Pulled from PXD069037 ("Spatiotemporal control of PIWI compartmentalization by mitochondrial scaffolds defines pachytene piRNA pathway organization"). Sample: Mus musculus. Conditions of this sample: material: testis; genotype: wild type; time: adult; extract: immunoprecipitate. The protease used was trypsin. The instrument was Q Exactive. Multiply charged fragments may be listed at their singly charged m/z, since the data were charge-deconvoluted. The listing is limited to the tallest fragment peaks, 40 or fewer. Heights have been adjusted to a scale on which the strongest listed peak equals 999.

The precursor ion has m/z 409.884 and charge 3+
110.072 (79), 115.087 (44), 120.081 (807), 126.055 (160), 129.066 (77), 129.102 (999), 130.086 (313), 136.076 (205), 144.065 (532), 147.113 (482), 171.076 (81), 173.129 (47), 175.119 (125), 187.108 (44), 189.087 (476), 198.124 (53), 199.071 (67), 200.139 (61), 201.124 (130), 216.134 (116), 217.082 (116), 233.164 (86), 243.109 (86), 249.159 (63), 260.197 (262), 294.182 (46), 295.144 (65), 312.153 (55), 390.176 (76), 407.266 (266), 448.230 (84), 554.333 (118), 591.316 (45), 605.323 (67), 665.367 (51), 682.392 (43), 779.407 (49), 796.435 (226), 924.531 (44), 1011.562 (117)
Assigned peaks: [(147.113, "y(1) +K"), (260.197, "y(2) +L"), (407.266, "y(3) +F"), (554.333, "y(4) +F"), (682.392, "y(5) +Q"), (796.435, "y(6) +N"), (924.531, "y(7) +K"), (1011.562, "y(8) +S"), (217.082, "b(2) +DT"), (129.102, "y(1)-H2O"), (130.086, "y(1)-NH3"), (665.367, "y(5)-NH3"), (779.407, "y(6)-NH3"), (199.071, "b(2)-H2O"), (189.087, "a(2)"), (198.124, "SK-H2O internal"), (216.134, "SK internal"), (243.109, "NQ internal"), (295.144, "FF internal"), (390.176, "NQF internal"), (120.081, "immonium F")]
Top hit: DTSKNQFFLK
Confidence in the match: very strong
Alternatives: -
Calculated mass: 1226.6295 Da
Intensity explained: 70%
Bonds covered: 8 of 9
Measured neutral mass: 1226.630 Da